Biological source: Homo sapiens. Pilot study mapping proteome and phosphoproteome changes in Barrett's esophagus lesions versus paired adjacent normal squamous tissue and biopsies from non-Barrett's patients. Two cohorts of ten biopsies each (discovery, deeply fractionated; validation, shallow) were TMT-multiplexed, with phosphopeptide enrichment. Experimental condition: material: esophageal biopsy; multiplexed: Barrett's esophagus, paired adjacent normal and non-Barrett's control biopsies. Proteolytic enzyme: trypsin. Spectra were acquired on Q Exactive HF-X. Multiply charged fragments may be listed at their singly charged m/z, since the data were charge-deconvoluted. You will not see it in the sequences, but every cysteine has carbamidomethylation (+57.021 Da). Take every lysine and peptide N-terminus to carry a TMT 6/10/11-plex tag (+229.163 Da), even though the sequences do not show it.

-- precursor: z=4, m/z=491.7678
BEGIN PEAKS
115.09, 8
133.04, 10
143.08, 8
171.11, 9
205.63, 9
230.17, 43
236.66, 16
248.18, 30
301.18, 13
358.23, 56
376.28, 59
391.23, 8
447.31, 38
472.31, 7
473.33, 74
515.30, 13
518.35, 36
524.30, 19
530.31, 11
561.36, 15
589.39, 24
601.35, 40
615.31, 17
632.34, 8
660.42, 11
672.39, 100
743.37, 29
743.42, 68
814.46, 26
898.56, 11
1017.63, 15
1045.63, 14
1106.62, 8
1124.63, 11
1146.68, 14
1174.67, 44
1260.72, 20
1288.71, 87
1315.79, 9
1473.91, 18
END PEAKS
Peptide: QPCQPPPVCPTPK (prob. 0.99)
Calculated mass: 1963.0425 Da | Mass error: -0.2 ppm | Residues the ladder does not order: P2-C3, P6-T11
What each peak is:
m/z 133.04: imm(C(cam))
m/z 230.17: intact tag
m/z 358.23: b1
m/z 376.28: y1
m/z 391.23: int. PPPV
m/z 473.33: y2
m/z 615.31: b3
m/z 743.37: b4
m/z 1106.62: y8-H2O
m/z 1124.63: y8